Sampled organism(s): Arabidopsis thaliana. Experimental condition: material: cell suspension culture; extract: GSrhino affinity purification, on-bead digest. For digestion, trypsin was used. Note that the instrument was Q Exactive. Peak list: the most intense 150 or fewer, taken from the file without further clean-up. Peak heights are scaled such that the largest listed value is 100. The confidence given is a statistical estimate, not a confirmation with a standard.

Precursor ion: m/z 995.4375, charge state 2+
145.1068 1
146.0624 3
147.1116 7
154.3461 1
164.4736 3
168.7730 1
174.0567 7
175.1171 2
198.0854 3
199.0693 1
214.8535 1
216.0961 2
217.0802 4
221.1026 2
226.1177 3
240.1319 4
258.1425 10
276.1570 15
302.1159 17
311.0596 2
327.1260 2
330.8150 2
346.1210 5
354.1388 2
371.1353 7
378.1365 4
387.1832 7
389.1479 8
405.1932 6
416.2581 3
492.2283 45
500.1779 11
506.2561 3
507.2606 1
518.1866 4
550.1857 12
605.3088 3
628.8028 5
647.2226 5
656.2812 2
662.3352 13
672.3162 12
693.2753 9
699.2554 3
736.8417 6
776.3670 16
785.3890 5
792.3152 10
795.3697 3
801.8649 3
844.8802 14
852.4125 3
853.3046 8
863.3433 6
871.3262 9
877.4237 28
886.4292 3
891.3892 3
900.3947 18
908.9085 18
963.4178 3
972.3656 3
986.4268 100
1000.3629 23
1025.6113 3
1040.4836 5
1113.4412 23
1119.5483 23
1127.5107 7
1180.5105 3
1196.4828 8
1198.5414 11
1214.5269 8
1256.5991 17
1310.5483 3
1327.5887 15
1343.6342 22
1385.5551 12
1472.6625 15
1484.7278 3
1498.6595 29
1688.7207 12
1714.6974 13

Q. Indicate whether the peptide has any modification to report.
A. Reportable modification: yes; acetylation on the N-terminus.

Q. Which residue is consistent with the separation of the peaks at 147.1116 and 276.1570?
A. The gap amounts to 129.0454; the matching residue is glutamate (E) at residue mass 129.0426.

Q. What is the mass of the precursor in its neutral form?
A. 1988.860 Da, where the mass equals 2 times (m/z − 1.00728).

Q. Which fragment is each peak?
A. 146.0624 a1+, 147.1116 y1+, 174.0567 b1+, 198.0854 int(QS-H2O), 199.0693 int(SE-H2O), 216.0961 int(QS), 217.0802 int(SE), 258.1425 y2-H2O+, 276.1570 y2+, 302.1159 b2+, 346.1210 int(SEE), 354.1388 int(ESH), 371.1353 b3-H2O+, 387.1832 y3-H2O+, 389.1479 b3+, 405.1932 y3+, 492.2283 y4+, 500.1779 b4-H2O+, 518.1866 b4+, 605.3088 y5+, 628.8028 y11++, 647.2226 b5+, 662.3352 y6+, 672.3162 y12++, 693.2753 b12++, 736.8417 y13++, 776.3670 y7+, 844.8802 y15++, 853.3046 b7-H2O+, 871.3262 b7+, 877.4237 y8+, 900.3947 y16-NH3++, 908.9085 y16++, 972.3656 a8+, 986.4268 prec-H2O++, 1000.3629 b8+, 1113.4412 b9+, 1119.5483 y10+, 1196.4828 b10-H2O+, 1256.5991 y11+, 1310.5483 b11-H2O+, 1343.6342 y12+, 1385.5551 b12+, 1472.6625 y13+, 1498.6595 b13+, 1688.7207 y15+, 1714.6974 b15+

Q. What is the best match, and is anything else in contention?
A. (+42.01)-MQSEESHELTNGISEEK (prob. 0.99)

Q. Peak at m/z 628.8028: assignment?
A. The peak at m/z 628.8028 comes from y11++, that is, the last 11 residues (HELTNGISEEK), charge 2+.

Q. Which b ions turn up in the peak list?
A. b1, b2, b3, b4, b5, b7, b8, b9, b12, b13 and b15.

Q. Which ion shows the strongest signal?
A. You are looking at prec-H2O++ at m/z 986.4268, which corresponds to the whole peptide after loss of water.

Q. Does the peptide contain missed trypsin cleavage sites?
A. None were missed.